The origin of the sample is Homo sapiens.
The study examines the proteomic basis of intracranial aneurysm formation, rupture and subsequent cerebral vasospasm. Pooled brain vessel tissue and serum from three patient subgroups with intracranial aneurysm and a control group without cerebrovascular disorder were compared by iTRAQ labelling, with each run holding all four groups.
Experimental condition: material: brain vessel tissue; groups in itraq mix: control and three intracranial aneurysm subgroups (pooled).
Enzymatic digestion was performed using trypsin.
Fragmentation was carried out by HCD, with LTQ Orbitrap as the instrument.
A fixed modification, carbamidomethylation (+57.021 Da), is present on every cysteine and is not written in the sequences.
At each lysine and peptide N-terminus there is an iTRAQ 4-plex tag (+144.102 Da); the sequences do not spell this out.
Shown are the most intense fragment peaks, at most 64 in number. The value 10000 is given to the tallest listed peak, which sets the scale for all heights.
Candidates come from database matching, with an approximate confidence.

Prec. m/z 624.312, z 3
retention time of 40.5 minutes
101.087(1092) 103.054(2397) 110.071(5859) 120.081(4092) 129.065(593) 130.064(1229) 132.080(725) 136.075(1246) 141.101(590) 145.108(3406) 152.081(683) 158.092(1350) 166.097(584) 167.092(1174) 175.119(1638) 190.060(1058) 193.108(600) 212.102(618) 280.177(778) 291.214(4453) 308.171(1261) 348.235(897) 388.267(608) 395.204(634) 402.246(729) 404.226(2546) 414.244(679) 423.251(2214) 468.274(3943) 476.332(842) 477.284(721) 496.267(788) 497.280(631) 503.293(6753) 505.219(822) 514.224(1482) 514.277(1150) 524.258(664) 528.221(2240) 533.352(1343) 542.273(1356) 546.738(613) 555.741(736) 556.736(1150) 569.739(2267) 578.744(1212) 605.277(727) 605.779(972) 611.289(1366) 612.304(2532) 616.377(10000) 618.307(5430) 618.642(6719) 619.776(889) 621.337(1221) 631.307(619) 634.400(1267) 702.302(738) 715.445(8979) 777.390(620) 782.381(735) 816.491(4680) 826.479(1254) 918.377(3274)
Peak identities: [(175.119, "y1 +R"), (404.226, "y3 +QT"), (503.293, "y4 +V"), (616.377, "y5 +L"), (715.445, "y6 +V"), (816.491, "y7 +T"), (477.284, "y8++ +H"), (782.381, "y13++"), (308.171, "b1 +Y"), (395.204, "b2 +S"), (542.273, "b3 +F"), (702.302, "b4 +C"), (918.377, "b6 +TD"), (528.221, "b7++ +H"), (578.744, "b8++ +T"), (158.092, "y1-NH3"), (468.274, "y8-H2O++"), (524.258, "b3-H2O"), (569.739, "b8-H2O++"), (280.177, "a1"), (514.277, "a3"), (618.307, "precursor-H2O+++"), (618.642, "precursor-NH3+++"), (110.071, "imm H"), (120.081, "imm F"), (136.075, "imm Y"), (145.108, "tag ion")]
Best candidate: YSFCTDHTVLVQTR (prob. 0.99)
Modifications: only the fixed ones; Chemical formula: C79[13C]3H127N22[15N]O25S; Calculated monoisotopic mass: 1869.9165 Da; Share of listed intensity explained: 67%; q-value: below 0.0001; From protein: Fibronectin (FN1, P02751); Species: Homo sapiens; Residues whose order the peaks leave open: T5-D6, Q12-T13